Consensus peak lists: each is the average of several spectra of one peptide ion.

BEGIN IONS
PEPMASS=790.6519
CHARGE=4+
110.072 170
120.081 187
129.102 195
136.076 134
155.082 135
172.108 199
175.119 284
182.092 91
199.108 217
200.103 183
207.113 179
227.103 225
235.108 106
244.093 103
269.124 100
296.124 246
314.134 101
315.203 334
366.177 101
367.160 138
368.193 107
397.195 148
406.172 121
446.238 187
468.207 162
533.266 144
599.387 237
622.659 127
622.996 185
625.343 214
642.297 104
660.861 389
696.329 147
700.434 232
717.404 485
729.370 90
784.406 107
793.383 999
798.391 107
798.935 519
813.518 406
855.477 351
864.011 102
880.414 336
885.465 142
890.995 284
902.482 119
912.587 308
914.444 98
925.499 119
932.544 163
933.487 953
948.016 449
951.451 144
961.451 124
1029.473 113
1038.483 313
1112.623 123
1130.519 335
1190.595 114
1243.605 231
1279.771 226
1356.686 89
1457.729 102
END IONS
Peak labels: 175.12 -> y1 +R | 446.24 -> y4 +PSS | 533.27 -> y5 +S | 696.33 -> y6 +Y | 793.38 -> y7 +P | 397.20 -> y7++ | 880.41 -> y8 +S | 951.45 -> y9 +A | 1038.48 -> y10 +S | 902.48 -> b9 | 1112.62 -> b11 +PI | 625.34 -> b12++ +H | 660.86 -> b13++ +A | 717.40 -> b14++ +L | 798.94 -> b15++ +Y | 855.48 -> b16++ +L | 891.00 -> b17++ +A | 199.11 -> internal PE-CO | 207.11 -> internal SF-CO | 227.10 -> internal PE | 235.11 -> internal SF | 296.12 -> internal PES-H2O | 314.13 -> internal PES | 110.07 -> Imm-H | 120.08 -> Imm-F
Candidates:
1. RGGSFIGLNPIHALYLAN[Deamidated]PESASPYSPSSR: 99%

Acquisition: The analysed material came from Escherichia coli. Fragmentation type: HCD.